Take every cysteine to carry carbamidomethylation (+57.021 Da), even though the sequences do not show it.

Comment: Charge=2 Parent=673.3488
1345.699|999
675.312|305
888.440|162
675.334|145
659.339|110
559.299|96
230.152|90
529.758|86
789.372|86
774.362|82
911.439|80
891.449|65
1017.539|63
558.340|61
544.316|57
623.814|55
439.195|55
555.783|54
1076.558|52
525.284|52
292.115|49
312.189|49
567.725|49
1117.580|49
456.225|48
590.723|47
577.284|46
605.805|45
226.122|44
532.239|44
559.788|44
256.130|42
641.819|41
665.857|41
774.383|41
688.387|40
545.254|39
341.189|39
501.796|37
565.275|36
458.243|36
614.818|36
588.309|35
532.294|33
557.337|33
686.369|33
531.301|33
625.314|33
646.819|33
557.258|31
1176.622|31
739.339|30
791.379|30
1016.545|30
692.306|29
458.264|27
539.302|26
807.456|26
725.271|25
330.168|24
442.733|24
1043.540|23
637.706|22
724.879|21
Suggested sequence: VETKVEEEVQR - 99%
PTMs: none
Precursor mass error: -4.1 ppm
Bonds covered: 7 of 10
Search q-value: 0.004
Protein: Pole-organizing protein popZ (popZ, A0A0H3C7Y4)
Peptide ends: one end was not made by the enzyme
Residues the ladder does not order: E7-V9, Q10-R11
Annotation: 330.17 [b3], 458.26 [b4], 557.34 [b5], 559.30 [y9++], 577.28 [b10-H2O++], 614.82 [y10-H2O++], 623.81 [y10++], 686.37 [b6], 789.37 [y6], 888.44 [y7], 1016.55 [y8], 1043.54 [b9], 1117.58 [y9], 1345.70 [precursor]

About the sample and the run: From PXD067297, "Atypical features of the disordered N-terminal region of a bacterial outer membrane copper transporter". Sample species: Caulobacter vibrioides NA1000. Sample conditions: strain: NA1000; medium: PYE. The peptides come from proteins digested with trypsin. Instrument | timsTOF Pro.